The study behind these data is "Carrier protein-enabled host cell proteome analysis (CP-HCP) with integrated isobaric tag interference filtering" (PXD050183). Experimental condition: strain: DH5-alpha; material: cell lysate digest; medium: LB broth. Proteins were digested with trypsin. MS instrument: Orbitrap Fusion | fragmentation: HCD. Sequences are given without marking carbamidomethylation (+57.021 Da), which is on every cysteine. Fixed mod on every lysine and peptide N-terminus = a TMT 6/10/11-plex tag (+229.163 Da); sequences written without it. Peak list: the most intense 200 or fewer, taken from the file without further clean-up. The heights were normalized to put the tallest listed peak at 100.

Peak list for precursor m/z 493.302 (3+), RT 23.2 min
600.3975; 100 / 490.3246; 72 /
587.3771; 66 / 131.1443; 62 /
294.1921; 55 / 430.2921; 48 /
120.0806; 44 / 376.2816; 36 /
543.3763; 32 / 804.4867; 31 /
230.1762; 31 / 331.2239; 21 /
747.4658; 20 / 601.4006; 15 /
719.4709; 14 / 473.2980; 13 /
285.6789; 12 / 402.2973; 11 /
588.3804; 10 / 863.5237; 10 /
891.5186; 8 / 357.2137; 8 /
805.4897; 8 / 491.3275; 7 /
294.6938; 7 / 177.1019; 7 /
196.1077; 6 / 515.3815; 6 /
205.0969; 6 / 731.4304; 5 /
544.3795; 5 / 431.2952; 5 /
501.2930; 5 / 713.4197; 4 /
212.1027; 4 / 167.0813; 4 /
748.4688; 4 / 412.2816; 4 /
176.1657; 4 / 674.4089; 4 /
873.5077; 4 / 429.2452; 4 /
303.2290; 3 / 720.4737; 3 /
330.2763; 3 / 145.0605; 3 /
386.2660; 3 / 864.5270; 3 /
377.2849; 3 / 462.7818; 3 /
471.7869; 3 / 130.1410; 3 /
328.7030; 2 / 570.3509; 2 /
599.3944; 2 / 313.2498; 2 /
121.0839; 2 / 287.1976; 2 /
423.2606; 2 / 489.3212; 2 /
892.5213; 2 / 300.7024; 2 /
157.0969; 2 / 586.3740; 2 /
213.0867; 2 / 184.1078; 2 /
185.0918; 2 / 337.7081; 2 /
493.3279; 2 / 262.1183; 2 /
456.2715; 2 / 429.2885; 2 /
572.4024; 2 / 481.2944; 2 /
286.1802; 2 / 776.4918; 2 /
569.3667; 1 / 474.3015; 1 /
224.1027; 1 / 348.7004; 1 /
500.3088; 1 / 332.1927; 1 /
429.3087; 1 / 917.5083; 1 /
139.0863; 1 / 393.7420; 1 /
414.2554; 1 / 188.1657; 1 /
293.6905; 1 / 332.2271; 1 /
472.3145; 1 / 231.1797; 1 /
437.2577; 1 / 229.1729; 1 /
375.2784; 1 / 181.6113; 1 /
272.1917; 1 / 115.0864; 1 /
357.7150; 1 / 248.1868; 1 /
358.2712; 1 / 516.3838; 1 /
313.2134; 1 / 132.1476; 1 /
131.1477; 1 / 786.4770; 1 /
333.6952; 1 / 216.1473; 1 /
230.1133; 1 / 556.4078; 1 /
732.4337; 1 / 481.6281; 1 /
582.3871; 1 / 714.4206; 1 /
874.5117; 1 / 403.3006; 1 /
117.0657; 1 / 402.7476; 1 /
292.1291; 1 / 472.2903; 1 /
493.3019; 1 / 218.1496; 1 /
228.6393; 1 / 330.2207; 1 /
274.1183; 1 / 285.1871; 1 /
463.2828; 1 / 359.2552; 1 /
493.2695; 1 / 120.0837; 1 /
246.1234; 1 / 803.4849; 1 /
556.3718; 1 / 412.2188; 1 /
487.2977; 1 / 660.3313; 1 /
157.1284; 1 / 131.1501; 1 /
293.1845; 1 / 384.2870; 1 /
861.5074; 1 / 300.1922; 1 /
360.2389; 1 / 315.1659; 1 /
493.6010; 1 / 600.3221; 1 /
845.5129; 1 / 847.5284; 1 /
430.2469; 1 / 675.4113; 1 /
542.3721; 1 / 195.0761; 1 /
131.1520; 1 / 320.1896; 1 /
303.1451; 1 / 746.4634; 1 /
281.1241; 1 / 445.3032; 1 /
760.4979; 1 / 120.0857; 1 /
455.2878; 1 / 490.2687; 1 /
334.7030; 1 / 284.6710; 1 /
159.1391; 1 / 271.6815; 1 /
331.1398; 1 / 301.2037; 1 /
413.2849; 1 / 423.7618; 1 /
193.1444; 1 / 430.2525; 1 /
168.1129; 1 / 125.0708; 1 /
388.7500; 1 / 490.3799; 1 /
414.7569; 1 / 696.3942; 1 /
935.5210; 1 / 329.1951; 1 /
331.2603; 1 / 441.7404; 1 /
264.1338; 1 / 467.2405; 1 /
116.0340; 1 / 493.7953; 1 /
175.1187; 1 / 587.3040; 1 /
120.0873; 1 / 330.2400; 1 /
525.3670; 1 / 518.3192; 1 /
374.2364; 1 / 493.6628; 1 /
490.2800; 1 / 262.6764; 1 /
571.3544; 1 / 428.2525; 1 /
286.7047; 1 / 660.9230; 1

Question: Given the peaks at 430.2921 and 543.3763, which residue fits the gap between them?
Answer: The spacing of 113.0842 matches leucine or isoleucine (L/I), whose residue mass is 113.0841.

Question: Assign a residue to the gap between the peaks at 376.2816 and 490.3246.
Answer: Between the peaks lies a gap of 114.0430, matching asparagine (N), for which the residue mass is 114.0429.

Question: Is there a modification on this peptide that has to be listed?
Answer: The answer is no.

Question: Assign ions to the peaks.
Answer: [(376.2816, "y1"), (490.3246, "y2"), (587.3771, "y3"), (294.1921, "y3(2+)"), (674.4089, "y4"), (337.7081, "y4(2+)"), (731.4304, "y5"), (935.5210, "y7"), (331.2239, "b1"), (430.2921, "b2"), (543.3763, "b3"), (600.3975, "b4"), (747.4658, "b5"), (804.4867, "b6"), (891.5186, "b7"), (358.2712, "y1-H2O"), (359.2552, "y1-NH3"), (472.3145, "y2-H2O"), (473.2980, "y2-NH3"), (569.3667, "y3-H2O"), (570.3509, "y3-NH3"), (285.6789, "y3-NH3(2+)"), (328.7030, "y4-H2O(2+)"), (329.1951, "y4-NH3(2+)"), (713.4197, "y5-H2O"), (357.2137, "y5-H2O(2+)"), (917.5083, "y7-H2O"), (412.2816, "b2-H2O"), (525.3670, "b3-H2O"), (582.3871, "b4-H2O"), (786.4770, "b6-H2O"), (873.5077, "b7-H2O"), (303.2290, "a1"), (402.2973, "a2"), (515.3815, "a3"), (572.4024, "a4"), (719.4709, "a5"), (776.4918, "a6"), (863.5237, "a7"), (487.2977, "precursor-H2O(3+)"), (493.3019, "precursor(3+)"), (117.0657, "GS-CO internal"), (145.0605, "GS internal"), (157.0969, "SP-CO internal"), (167.0813, "SP-H2O internal"), (177.1019, "GF-CO internal"), (185.0918, "SP internal"), (205.0969, "GF internal"), (120.0806, "imm. F"), (130.1410, "tag reporter"), (131.1443, "tag reporter"), (131.1477, "tag reporter"), (131.1501, "tag reporter"), (131.1520, "tag reporter"), (286.1802, "y3-NH3(2+) M+1"), (294.6938, "y3(2+) M+1"), (332.2271, "b1 M+1"), (357.7150, "y5-H2O(2+) M+1"), (377.2849, "y1 M+1"), (403.3006, "a2 M+1"), (413.2849, "b2-H2O M+1"), (431.2952, "b2 M+1"), (474.3015, "y2-NH3 M+1"), (491.3275, "y2 M+1"), (516.3838, "a3 M+1"), (544.3795, "b3 M+1"), (571.3544, "y3-NH3 M+1"), (588.3804, "y3 M+1"), (601.4006, "b4 M+1"), (675.4113, "y4 M+1"), (714.4206, "y5-H2O M+1"), (720.4737, "a5 M+1"), (732.4337, "y5 M+1"), (748.4688, "b5 M+1"), (805.4897, "b6 M+1"), (864.5270, "a7 M+1"), (874.5117, "b7-H2O M+1"), (892.5213, "b7 M+1")]

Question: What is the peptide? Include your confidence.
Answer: {"TVIGFGSPNK": "99%"}

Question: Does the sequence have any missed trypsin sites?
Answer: The peptide contains none.